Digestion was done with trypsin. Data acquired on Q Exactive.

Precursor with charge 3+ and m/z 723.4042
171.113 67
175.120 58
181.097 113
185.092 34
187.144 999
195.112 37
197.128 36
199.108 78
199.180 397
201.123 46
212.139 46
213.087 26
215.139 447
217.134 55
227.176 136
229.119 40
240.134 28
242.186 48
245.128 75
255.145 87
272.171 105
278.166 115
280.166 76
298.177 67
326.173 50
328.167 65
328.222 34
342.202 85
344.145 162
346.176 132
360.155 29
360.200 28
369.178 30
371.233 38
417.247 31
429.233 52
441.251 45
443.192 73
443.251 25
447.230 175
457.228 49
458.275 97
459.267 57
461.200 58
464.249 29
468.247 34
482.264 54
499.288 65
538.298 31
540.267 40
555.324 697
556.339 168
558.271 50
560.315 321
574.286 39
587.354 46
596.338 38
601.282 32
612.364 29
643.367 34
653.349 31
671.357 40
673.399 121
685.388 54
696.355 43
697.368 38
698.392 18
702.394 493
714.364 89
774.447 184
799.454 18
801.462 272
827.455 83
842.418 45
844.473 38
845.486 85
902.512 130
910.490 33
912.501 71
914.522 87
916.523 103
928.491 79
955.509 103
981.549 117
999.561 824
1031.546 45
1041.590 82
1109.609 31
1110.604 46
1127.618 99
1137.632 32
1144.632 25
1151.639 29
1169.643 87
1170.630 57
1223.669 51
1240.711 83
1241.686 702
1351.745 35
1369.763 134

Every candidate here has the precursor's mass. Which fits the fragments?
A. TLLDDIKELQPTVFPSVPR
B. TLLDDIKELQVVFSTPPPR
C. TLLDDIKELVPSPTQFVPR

A (TLLDDIKELQPTVFPSVPR). Matched b and y ion counts: 23 for A, 16 for B and 16 for C.

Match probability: 99%
Annotation:
* 175.12 = y1
* 272.17 = y2
* 371.23 = y3
* 458.28 = y4
* 555.32 = y5
* 278.17 = y5^2+
* 702.39 = y6
* 801.46 = y7
* 902.51 = y8
* 999.56 = y9
* 1127.62 = y10
* 1240.71 = y11
* 1369.76 = y12
* 685.39 = y12^2+
* 215.14 = b2
* 328.22 = b3
* 443.25 = b4
* 558.27 = b5
* 671.36 = b6
* 799.45 = b7
* 928.49 = b8
* 1041.59 = b9
* 1169.64 = b10
* 255.15 = y2-17
* 441.25 = y4-17
* 538.30 = y5-17
* 981.55 = y9-18
* 1109.61 = y10-18
* 1110.60 = y10-17
* 1223.67 = y11-17
* 1351.75 = y12-18
* 197.13 = b2-18
* 540.27 = b5-18
* 653.35 = b6-18
* 910.49 = b8-18
* 1151.64 = b10-18
* 187.14 = a2
* 643.37 = a6
* 171.11 = int(PT-28)
* 181.10 = int(PT-18)
* 185.09 = int(PS)
* 199.11 = int(PT)
* 201.12 = int(TV)
* 217.13 = int(FP-28)
* 229.12 = int(LD)
* 242.19 = int(IK)
* 245.13 = int(FP)
* 280.17 = int(PTV-18)
* 298.18 = int(PTV)
* 344.15 = int(LDD)
* 457.23 = int(LLDD)
* 468.25 = int(ELQP)
* 499.29 = int(KELQ)
Another precursor seems to contribute: IIDPFTLKPLDAATILSNAR (3+, m/z 723.75): b2 227.18, b3 342.20, y3 360.20, y4 447.23, y5 560.32, y6 673.40, y7 774.45, y8 845.49, y9 916.52, y10 1031.55, y11 1144.63, y12 1241.69